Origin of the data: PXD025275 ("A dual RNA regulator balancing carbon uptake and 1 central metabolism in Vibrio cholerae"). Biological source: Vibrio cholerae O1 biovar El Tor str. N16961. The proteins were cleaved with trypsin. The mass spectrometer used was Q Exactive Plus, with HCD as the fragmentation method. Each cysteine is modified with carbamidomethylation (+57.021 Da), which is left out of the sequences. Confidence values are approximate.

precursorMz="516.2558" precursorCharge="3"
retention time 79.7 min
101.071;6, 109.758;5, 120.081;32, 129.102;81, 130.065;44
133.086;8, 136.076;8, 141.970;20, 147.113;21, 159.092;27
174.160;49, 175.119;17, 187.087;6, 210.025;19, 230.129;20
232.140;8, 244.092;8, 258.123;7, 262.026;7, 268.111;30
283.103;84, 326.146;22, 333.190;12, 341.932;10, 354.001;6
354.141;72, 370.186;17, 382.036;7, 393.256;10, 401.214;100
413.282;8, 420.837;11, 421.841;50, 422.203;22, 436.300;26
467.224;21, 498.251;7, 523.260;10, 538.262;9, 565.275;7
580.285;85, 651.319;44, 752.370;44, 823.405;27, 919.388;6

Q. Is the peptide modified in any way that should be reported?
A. Yes, this peptide has cyclisation to pyroglutamate on the N-terminus.

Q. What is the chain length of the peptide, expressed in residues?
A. Residues: 16.

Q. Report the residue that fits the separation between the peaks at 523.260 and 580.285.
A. For a gap of 57.025, the match is glycine (G), with residue mass 57.021.

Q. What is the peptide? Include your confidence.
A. [-17.0265]-QGNALAWATAGGSGFR - 0.90

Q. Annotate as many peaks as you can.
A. 580.285 -> y6, 283.103 -> b3, 354.141 -> b4, 651.319 -> y7, 752.370 -> y8, 120.081 -> imm(F), 823.405 -> y9, 159.092 -> imm(W), 326.146 -> a4, 467.224 -> b5, 230.129 -> int. AW-CO, 175.119 -> y1, 523.260 -> y5, 538.262 -> b6, 258.123 -> int. AW, 101.071 -> imm(Q)

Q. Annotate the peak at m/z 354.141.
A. The peak at m/z 354.141 is assigned to b4, which represents the first 4 residues (QGNA), charge 1+.

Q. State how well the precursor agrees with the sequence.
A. The calculated m/z comes out at 516.2514, for an error of +8.5 ppm.